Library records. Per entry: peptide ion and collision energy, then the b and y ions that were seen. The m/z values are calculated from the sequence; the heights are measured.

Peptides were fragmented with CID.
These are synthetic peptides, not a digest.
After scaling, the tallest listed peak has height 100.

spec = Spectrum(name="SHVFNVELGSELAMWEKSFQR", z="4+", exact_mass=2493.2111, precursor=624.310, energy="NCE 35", ions=[
    (784.8799, 100, "y13++"),
    (841.4219, 54, "y14++"),
    (561.2838, 31, "y14+++"),
    (813.3890, 30, "b7"),
    (756.3692, 27, "y12++"),
    (463.7402, 24, "b8++"),
    (648.3319, 24, "y10++"),
    (905.9432, 17, "y15++"),
    (684.3464, 16, "b6"),
    (591.7899, 15, "y9++"),
    (407.1981, 14, "b7++"),
    (492.2509, 11, "b9++"),
    (757.8690, 10, "b14++"),
    (585.2780, 9, "b5"),
    (656.8303, 8, "b12++"),
    (556.2713, 7, "y8++"),
    (600.2882, 7, "b11++"),
    (604.2979, 7, "y15+++"),
    (342.6768, 6, "b6++"),
    (450.2459, 6, "y3"),
    (712.8532, 6, "y11++"),
    (490.7511, 4, "y7++"),
    (504.5819, 4, "y12+++"),
    (537.2780, 4, "y4"),
    (692.3488, 4, "b13++"),
    (523.5891, 3, "y13+++"),
    (535.7669, 3, "b10++"),
    (724.3578, 3, "y18+++"),
    (471.2350, 2, "b4"),
    (665.3729, 2, "y5"),
    (682.3314, 2, "b18+++"),
    (731.3542, 2, "b19+++"),
    (774.0404, 2, "b20+++"),
    (794.4155, 2, "y6"),
    (926.4730, 2, "b8"),
    (475.5712, 1, "y11+++"),
    (653.3207, 1, "b17+++"),
    (850.9087, 1, "b15++"),
    (915.4300, 1, "b16++"),
    (979.4775, 1, "b17++")
])

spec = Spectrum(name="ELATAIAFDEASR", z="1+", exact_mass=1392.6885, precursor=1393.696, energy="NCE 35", ions=[
    (1264.6532, 100, "y12"),
    (462.2307, 94, "y4"),
    (1151.5691, 29, "y11"),
    (979.4843, 22, "y9"),
    (795.3632, 17, "y7"),
    (908.4472, 13, "y8"),
    (1080.5320, 12, "y10"),
    (577.2576, 11, "y5"),
    (724.3260, 8, "y6"),
    (670.3770, 5, "b7"),
    (1061.5150, 5, "b10"),
    (817.4454, 4, "b8"),
    (486.2558, 3, "b5"),
    (599.3399, 3, "b6"),
    (415.2187, 1, "b4"),
    (932.4724, 1, "b9")
])

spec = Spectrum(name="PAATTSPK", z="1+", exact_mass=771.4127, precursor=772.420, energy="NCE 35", ions=[
    (529.2617, 100, "b6"),
    (604.3301, 66, "y6"),
    (331.1976, 52, "y3"),
    (432.2453, 52, "y4"),
    (533.2930, 50, "y5"),
    (341.1819, 24, "b4"),
    (626.3144, 20, "b7"),
    (240.1343, 16, "b3"),
    (675.3672, 16, "y7"),
    (244.1656, 14, "y2"),
    (442.2296, 10, "b5")
])

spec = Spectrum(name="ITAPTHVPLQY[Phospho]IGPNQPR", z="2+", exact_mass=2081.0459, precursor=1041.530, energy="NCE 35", ions=[
    (1362.6566, 100, "y11"),
    (720.4039, 25, "b7"),
    (898.9458, 17, "y15++"),
    (1024.4612, 16, "y8"),
    (668.3475, 14, "y6"),
    (934.4644, 12, "y16++"),
    (1461.7250, 9, "y12"),
    (799.8956, 8, "y13++"),
    (1414.7130, 8, "b12"),
    (611.3260, 6, "y5"),
    (621.3355, 5, "b6"),
    (781.4315, 5, "y7"),
    (850.4194, 4, "y14++"),
    (1265.6038, 4, "y10"),
    (1471.7345, 4, "b13"),
    (984.9882, 3, "y17++"),
    (930.5407, 2, "b9"),
    (1058.5994, 2, "b10"),
    (1301.6289, 2, "b11"),
    (1810.8888, 2, "b16"),
    (400.2303, 1, "y3"),
    (731.3661, 1, "y12++"),
    (784.8973, 1, "b14++"),
    (841.9187, 1, "b15++"),
    (1598.7839, 1, "y13"),
    (1682.8302, 1, "b15")
])

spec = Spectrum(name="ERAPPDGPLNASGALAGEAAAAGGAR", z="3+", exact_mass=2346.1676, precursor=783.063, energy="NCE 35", ions=[
    (759.3890, 100, "b16++"),
    (830.4115, 64, "y10"),
    (994.4952, 56, "b22++"),
    (723.8704, 49, "b15++"),
    (923.4581, 49, "b20++"),
    (958.9767, 47, "b21++"),
    (887.9396, 45, "b19++"),
    (502.2732, 30, "y6"),
    (901.4486, 30, "y11"),
    (573.3104, 29, "y7"),
    (852.4210, 28, "b18++"),
    (996.0007, 27, "y23++"),
    (644.3475, 22, "y8"),
    (431.2361, 21, "y5"),
    (360.1990, 20, "y4"),
    (667.3284, 20, "b14++"),
    (773.3900, 20, "y9"),
    (1023.0060, 19, "b23++"),
    (1014.5327, 9, "y12"),
    (666.3206, 7, "b6"),
    (1051.5167, 7, "b24++"),
    (764.3973, 6, "y18++"),
    (841.4344, 6, "y20++"),
    (303.1775, 3, "y3"),
    (559.7831, 3, "b11++"),
    (603.2991, 3, "b12++"),
    (631.8098, 3, "b13++"),
    (707.8553, 3, "y17++"),
    (812.9237, 3, "y19++"),
    (1031.5193, 3, "y24++"),
    (1087.0353, 3, "b25++"),
    (1142.5913, 3, "y14"),
    (507.7700, 2, "y12++"),
    (524.2645, 2, "b10++"),
    (551.2936, 2, "b5"),
    (615.3153, 2, "y15++"),
    (933.4789, 2, "b9"),
    (947.4743, 2, "y22++"),
    (1085.5698, 2, "y13"),
    (1109.5698, 2, "y25++"),
    (1118.5588, 2, "b11"),
    (1229.6233, 2, "y15"),
    (1333.6495, 2, "b14"),
    (357.1881, 1, "b3"),
    (543.2885, 1, "y13++"),
    (571.7993, 1, "y14++"),
    (1047.5217, 1, "b10")
])

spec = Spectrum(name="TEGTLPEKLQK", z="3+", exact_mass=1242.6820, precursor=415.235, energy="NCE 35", ions=[
    (507.3031, 100, "y9++"),
    (231.0975, 15, "b2"),
    (571.8244, 8, "y10++"),
    (371.7265, 6, "y6++"),
    (389.1667, 6, "b4"),
    (742.4457, 3, "y6"),
    (428.2686, 2, "y7++"),
    (478.7924, 2, "y8++")
])

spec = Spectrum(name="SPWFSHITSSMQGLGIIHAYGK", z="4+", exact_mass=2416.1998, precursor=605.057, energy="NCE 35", ions=[
    (745.0456, 100, "y20+++"),
    (781.9034, 66, "y15++"),
    (559.2994, 51, "y16+++"),
    (683.0192, 45, "y19+++"),
    (731.3796, 39, "y14++"),
    (688.3777, 38, "y6"),
    (578.8273, 31, "y11++"),
    (514.7980, 28, "y10++"),
    (723.8271, 23, "b13++"),
    (858.4832, 20, "y8"),
    (429.7452, 19, "y8++"),
    (633.9963, 19, "y18+++"),
    (575.2936, 16, "y5"),
    (644.3475, 14, "y12++"),
    (742.3307, 13, "b6"),
    (808.8799, 13, "b15++"),
    (478.7349, 12, "b8++"),
    (428.2110, 10, "b7++"),
    (684.3438, 10, "b19+++"),
    (371.6690, 9, "b6++"),
    (777.3965, 9, "y21+++"),
    (695.3165, 8, "b12++"),
    (438.2347, 7, "y4"),
    (801.4617, 7, "y7"),
    (838.4454, 6, "y16++"),
    (1028.5887, 6, "y10"),
    (344.6925, 5, "y6++"),
    (371.1714, 5, "b3"),
    (486.2873, 5, "y9++"),
    (780.3692, 5, "b14++"),
    (401.2345, 4, "y7++"),
    (521.6047, 4, "y15+++"),
    (865.4219, 4, "b16++"),
    (185.0921, 3, "b2"),
    (288.1505, 3, "y5++"),
    (367.1976, 3, "y3"),
    (518.2398, 3, "b4"),
    (631.2872, 3, "b11++"),
    (660.6647, 3, "b18+++"),
    (855.4148, 3, "b7"),
    (204.1343, 2, "y2"),
    (386.2206, 2, "y11+++"),
    (522.2509, 2, "b9++"),
    (565.7669, 2, "b10++"),
    (950.4909, 2, "y18++"),
    (1026.0120, 2, "b19++"),
    (1130.5265, 2, "b10"),
    (956.4625, 1, "b8"),
    (1043.4945, 1, "b9")
])

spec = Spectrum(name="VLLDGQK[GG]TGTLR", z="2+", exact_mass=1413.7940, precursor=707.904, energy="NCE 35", ions=[
    (601.8280, 100, "y10++"),
    (974.5378, 49, "y8"),
    (547.3198, 47, "y5"),
    (1089.5647, 39, "y9"),
    (789.4577, 30, "y6"),
    (545.2860, 28, "y9++"),
    (446.2722, 27, "y4"),
    (658.3701, 21, "y11++"),
    (868.4887, 19, "b7"),
    (487.7725, 18, "y8++"),
    (1202.6488, 16, "y10"),
    (441.2708, 13, "b4"),
    (969.5364, 11, "b8"),
    (626.3508, 8, "b6"),
    (1240.6896, 8, "b11"),
    (213.1598, 7, "b2"),
    (917.5163, 7, "y7"),
    (288.2030, 6, "y2"),
    (389.2507, 5, "y3"),
    (326.2438, 4, "b3"),
    (1026.5579, 4, "b9"),
    (1127.6055, 3, "b10"),
    (498.2922, 2, "b5"),
    (395.2325, 1, "y6++"),
    (513.7825, 1, "b9++"),
    (564.3064, 1, "b10++")
])

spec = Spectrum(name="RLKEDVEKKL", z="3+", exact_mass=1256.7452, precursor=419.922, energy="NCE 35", ions=[
    (563.8326, 100, "b9++"),
    (499.7851, 78, "b8++"),
    (321.6821, 67, "b5++"),
    (308.7050, 53, "y5++"),
    (366.2185, 44, "y6++"),
    (398.2874, 44, "b3"),
    (642.3569, 33, "b5"),
    (388.2918, 31, "y3"),
    (371.2163, 27, "b6++"),
    (260.1969, 22, "y2"),
    (517.3344, 22, "y4"),
    (616.4028, 22, "y5"),
    (527.3300, 20, "b4"),
    (270.1924, 13, "b2"),
    (435.7376, 13, "b7++"),
    (870.4680, 13, "b7"),
    (132.1019, 11, "y1"),
    (264.1686, 11, "b4++"),
    (731.4298, 7, "y6"),
    (494.7873, 4, "y8++"),
    (741.4254, 4, "b6"),
    (998.5629, 4, "b8")
])

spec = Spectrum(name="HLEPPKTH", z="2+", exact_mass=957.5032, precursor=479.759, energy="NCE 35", ions=[
    (251.1503, 100, "b2"),
    (579.3250, 92, "y5"),
    (708.3675, 56, "y6"),
    (380.1928, 45, "b3"),
    (402.2242, 45, "b7++"),
    (411.2294, 28, "y7++"),
    (156.0768, 20, "y1"),
    (821.4516, 17, "y7"),
    (257.1244, 16, "y2"),
    (702.3933, 15, "b6"),
    (239.1264, 9, "b4++"),
    (803.4410, 9, "b7"),
    (290.1661, 4, "y5++"),
    (354.6874, 2, "y6++")
])

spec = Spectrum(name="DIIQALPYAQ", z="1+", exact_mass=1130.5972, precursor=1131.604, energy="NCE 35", ions=[
    (985.5353, 100, "b9"),
    (478.2296, 69, "y4"),
    (654.3821, 38, "b6"),
    (914.4982, 15, "b8"),
    (541.2980, 11, "b5"),
    (591.3137, 9, "y5"),
    (790.4094, 7, "y7"),
    (903.4935, 5, "y8"),
    (1016.5775, 5, "y9"),
    (662.3508, 4, "y6"),
    (751.4349, 2, "b7")
])

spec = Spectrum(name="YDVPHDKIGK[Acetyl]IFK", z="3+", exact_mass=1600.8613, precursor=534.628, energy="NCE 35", ions=[
    (612.8586, 100, "y10++"),
    (719.9062, 74, "y12++"),
    (662.3928, 55, "y11++"),
    (279.0975, 37, "b2"),
    (634.3923, 17, "y5"),
    (564.3322, 14, "y9++"),
    (378.1660, 10, "b3"),
    (495.8028, 8, "y8++"),
    (728.3852, 8, "b12++"),
    (438.2893, 7, "y7++"),
    (484.7455, 6, "b8++"),
    (747.4763, 6, "y6"),
    (374.2418, 5, "y6++"),
    (428.2034, 3, "b7++"),
    (577.3708, 3, "y4"),
    (654.8510, 3, "b11++"),
    (855.3995, 3, "b7"),
    (875.5713, 3, "y7"),
    (294.1812, 2, "y2"),
    (407.2653, 2, "y3"),
    (475.2187, 2, "b4"),
    (598.3090, 2, "b10++"),
    (727.3046, 2, "b6"),
    (990.5983, 2, "y8"),
    (513.2562, 1, "b9++"),
    (612.2776, 1, "b5")
])